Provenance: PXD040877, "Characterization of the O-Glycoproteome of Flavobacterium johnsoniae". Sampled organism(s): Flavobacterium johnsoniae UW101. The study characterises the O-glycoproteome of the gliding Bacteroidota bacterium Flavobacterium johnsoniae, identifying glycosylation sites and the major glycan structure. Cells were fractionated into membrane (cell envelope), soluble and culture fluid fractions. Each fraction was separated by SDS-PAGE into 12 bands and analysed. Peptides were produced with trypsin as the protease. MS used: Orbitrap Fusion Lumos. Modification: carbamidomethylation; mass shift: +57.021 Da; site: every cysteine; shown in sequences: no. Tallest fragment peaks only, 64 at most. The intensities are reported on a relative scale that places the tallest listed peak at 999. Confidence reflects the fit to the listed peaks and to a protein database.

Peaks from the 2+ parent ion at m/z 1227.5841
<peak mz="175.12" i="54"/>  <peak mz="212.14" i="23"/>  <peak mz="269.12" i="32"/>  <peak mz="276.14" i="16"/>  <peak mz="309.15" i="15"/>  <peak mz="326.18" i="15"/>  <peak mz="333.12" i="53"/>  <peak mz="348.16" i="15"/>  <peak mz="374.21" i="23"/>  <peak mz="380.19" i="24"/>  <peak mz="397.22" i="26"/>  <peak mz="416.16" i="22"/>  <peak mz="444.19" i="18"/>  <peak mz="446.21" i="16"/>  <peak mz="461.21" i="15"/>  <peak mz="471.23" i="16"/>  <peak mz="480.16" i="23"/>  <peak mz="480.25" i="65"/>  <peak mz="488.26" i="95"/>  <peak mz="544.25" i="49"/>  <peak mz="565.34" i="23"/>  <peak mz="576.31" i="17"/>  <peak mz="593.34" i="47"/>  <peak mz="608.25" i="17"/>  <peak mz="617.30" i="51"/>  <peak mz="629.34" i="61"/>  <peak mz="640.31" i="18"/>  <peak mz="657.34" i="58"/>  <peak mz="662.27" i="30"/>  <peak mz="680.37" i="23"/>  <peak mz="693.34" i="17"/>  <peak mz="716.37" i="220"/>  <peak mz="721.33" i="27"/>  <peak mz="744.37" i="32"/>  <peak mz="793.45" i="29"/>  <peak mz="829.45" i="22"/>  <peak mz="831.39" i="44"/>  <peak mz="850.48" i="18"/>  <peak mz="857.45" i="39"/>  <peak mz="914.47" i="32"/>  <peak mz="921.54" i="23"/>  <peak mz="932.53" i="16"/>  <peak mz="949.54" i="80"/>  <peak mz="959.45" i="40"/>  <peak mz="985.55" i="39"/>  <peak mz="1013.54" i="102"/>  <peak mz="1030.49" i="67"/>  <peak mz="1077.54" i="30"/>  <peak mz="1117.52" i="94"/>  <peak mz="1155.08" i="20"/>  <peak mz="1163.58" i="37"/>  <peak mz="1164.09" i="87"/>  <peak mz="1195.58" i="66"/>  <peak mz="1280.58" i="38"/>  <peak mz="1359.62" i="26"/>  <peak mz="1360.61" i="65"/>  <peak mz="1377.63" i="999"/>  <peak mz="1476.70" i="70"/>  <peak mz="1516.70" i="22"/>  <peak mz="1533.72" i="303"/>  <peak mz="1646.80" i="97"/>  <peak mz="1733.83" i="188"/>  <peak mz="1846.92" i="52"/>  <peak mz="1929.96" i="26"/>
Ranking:
#1 KM[+15.9949]NAM[+15.9949]ISLGVPYSAQDVENAQR | secure
Modified residues: oxidation on M2 and oxidation on M5; Chemical formula: C102H168N30O36S2; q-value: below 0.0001; Protein: cytochrome-c oxidase (Fjoh_2537, A5FGW0); Position in protein: 641-662; Taxon: Flavobacterium johnsoniae; Measured neutral mass: 2453.154 Da
Labelled peaks:
  175.12 y_1
  374.21 y_3
  488.26 y_4
  617.30 y_5
  716.37 y_6
  831.39 y_7
  959.45 y_8
  1030.49 y_9
  1117.52 y_10
  1280.58 y_11
  1377.63 y_12
  1476.70 y_13
  1533.72 y_14
  1646.80 y_15
  1733.83 y_16
  1846.92 y_17
  276.14 b_2
  461.21 b_4
  608.25 b_5
  721.33 b_6
  1077.54 b_10
  471.23 y_4-NH3
  1359.62 y_12-H2O
  1360.61 y_12-NH3
  1516.70 y_14-NH3
  1929.96 y_18-CH4SO
  212.14 b_2-CH4SO
  326.18 b_3-CH4SO
  397.22 b_4-CH4SO
  444.19 b_4-NH3
  544.25 b_5-CH4SO
  657.34 b_6-CH4SO
  744.37 b_7-CH4SO
  857.45 b_8-CH4SO
  914.47 b_9-CH4SO
  1013.54 b_10-CH4SO
  693.34 a_6
  1195.58 p-CH4SO^2+
  333.12 int M[+15.9949]NA
  348.16 int M[+15.9949]IS
  446.21 int NAM[+15.9949]I
  480.16 int M[+15.9949]NAM[+15.9949]
  662.27 int PYSAQD